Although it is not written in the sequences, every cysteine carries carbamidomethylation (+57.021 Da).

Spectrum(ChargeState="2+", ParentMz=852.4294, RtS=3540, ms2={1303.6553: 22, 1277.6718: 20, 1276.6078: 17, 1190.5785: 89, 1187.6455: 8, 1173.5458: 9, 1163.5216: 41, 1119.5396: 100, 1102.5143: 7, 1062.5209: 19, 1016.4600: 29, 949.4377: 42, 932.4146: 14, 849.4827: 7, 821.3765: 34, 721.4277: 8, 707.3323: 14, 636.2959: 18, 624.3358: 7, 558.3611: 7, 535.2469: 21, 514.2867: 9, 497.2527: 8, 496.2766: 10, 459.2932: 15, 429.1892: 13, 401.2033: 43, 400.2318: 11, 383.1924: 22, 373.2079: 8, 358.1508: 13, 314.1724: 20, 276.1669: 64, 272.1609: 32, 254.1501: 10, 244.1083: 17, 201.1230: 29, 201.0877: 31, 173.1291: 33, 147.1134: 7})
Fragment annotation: 276.17 [y2] | 535.25 [y5] | 636.30 [y6] | 707.33 [y7] | 821.38 [y8] | 949.44 [y9] | 1062.52 [y10] | 1119.54 [y11] | 1190.58 [y12] | 1303.66 [y13] | 201.12 [b2] | 272.16 [b3] | 401.20 [b4] | 514.29 [b5] | 932.41 [y9-17] | 1102.51 [y11-17] | 1173.55 [y12-17] | 254.15 [b3-18] | 383.19 [b4-18] | 496.28 [b5-18] | 624.34 [b7-18] | 173.13 [a2] | 373.21 [a4] | 201.09 [internal AE] | 314.17 [internal IAE]
Suggested sequence: SIAEIAGLQNATGSDTR (99%)
Calculated mass: 1702.8486 Da; Intensity explained: 76%; From protein: Glycine reductase complex component C subunit beta (Protein PC beta) (grdC, Q185M4); Organism: Clostridioides difficile; Neutral mass: 1702.844 Da; Order not fixed by the main ion series: S1-I2, G13-D15, T16-R17
Likely co-fragmented peptide: GWNALFYSNHDQPR, 2+, precursor 852.90. Ions: 244.11 [b2] | 358.15 [b3] | 400.23 [y3] | 429.19 [b4] | 1016.46 [y8] | 1163.52 [y9] | 1276.61 [y10]

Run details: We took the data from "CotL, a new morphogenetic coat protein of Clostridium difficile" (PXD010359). Source organism: Clostridioides difficile 630. Recorded for this sample: strain: 630; material: spores; extract: total spore proteins, urea 8 M. The digestion used trypsin. These are HCD spectra acquired on Q Exactive HF.